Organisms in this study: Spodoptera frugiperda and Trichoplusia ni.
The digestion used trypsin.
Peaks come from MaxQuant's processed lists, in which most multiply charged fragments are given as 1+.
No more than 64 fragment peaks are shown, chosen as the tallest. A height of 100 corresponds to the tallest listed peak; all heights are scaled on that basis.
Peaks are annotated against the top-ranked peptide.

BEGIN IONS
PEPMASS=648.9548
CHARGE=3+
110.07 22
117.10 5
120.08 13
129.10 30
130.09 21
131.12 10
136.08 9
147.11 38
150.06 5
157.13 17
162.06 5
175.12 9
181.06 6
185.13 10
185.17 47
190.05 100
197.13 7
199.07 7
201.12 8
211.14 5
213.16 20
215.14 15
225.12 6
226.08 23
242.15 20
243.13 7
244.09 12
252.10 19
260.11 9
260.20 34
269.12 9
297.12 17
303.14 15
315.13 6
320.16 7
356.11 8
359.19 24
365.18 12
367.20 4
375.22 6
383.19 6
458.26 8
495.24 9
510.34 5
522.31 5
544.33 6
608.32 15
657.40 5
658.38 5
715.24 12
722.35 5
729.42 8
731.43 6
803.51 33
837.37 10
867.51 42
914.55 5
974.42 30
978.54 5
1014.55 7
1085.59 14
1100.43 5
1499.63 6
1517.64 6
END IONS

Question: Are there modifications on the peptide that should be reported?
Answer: Negative.

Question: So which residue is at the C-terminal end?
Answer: That is lysine (K).

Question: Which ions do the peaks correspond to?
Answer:
y1 147.11
y2 260.20
y3 375.22
y7 837.37
y8 974.42
y13 1517.64
b2 244.09
b3 315.13
y1-H2O 129.10
y1-NH3 130.09
y13-H2O 1499.63
b2-H2O 226.08
b3-H2O 297.12
immonium H 110.07

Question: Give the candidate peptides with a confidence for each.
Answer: ENALEEDAVHDTMDDLK (almost certain)

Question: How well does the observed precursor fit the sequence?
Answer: The calculated m/z is 648.9546, so the error is +0.4 ppm.